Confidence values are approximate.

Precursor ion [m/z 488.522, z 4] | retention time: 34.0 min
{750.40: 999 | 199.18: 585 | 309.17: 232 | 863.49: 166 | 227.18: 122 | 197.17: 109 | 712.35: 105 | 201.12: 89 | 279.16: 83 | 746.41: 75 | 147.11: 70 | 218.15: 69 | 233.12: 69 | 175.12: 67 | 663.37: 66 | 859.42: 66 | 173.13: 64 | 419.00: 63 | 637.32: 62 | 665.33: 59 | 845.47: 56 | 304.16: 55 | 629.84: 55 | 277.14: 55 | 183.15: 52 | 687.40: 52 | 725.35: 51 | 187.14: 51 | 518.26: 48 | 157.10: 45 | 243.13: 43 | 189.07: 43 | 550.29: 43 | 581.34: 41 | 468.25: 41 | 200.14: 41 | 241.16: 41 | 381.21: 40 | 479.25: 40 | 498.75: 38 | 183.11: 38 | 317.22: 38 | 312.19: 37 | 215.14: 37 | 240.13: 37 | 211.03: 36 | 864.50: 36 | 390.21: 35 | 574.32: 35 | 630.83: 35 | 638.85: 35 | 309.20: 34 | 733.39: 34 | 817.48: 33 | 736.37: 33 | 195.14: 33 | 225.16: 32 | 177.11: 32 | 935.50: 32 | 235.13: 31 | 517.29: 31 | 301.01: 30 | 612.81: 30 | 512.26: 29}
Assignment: KISSMKDLLPILEQVAK with a calcium ion in place of two protons (+37.947 Da); the site is not settled
Reliability: 40%
Not ruled out: anything else (60%)
Observed mass: 1950.059 Da
What each peak is: 147.11 [y1], 218.15 [y2], 317.22 [y3], 725.35 [y6], 935.50 [y8], 468.25 [y8^2], 581.34 [y10^2], 638.85 [y11^2], 200.14 [y2-18], 201.12 [y2-17], 629.84 [y11-18^2], 225.16 [b2-17], 312.19 [b3-17]

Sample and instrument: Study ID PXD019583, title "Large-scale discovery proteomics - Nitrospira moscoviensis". Species sampled: Nitrospira moscoviensis. Digestion was done with trypsin. Data were collected on Q Exactive.